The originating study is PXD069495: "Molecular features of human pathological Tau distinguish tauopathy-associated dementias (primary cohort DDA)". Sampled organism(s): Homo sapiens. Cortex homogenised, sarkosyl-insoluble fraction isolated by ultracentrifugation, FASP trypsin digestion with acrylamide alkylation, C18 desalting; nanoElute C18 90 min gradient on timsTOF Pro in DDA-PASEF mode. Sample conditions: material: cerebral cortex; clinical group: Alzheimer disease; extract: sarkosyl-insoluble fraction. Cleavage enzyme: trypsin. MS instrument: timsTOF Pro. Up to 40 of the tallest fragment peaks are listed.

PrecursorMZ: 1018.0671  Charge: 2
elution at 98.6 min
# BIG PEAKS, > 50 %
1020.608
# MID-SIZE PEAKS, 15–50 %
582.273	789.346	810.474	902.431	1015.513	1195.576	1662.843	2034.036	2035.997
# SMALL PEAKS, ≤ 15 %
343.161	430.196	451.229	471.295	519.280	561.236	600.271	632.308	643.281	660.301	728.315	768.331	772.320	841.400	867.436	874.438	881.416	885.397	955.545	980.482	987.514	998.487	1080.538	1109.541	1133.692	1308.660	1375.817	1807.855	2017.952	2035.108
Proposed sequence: MNLSDVELIPLPLEPQVK - 0.90
Modifications: none; Calculated mass: 2034.1071 Da; Mass error: +6.2 ppm; Intensity explained: 54%; Backbone bonds with an ion: 7 of 17; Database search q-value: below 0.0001; Source protein: Phosphatidylinositol 3-kinase catalytic subunit type 3 (PIK3C3, Q8NEB9); Species: Homo sapiens; Observed mass: 2034.120 Da
Peak assignments: 471.295 is y4+; 810.474 is y7+; 1020.608 is y9+; 1133.692 is y10+; 1375.817 is y12+; 561.236 is b5+; 660.301 is b6+; 789.346 is b7+; 902.431 is b8+; 1015.513 is b9+; 643.281 is b6-NH3+; 772.320 is b7-NH3+; 885.397 is b8-NH3+; 998.487 is b9-NH3+; 632.308 is a6+; 874.438 is a8+; 987.514 is a9+; 2035.108 is precursor+; 430.196 is internal NLSD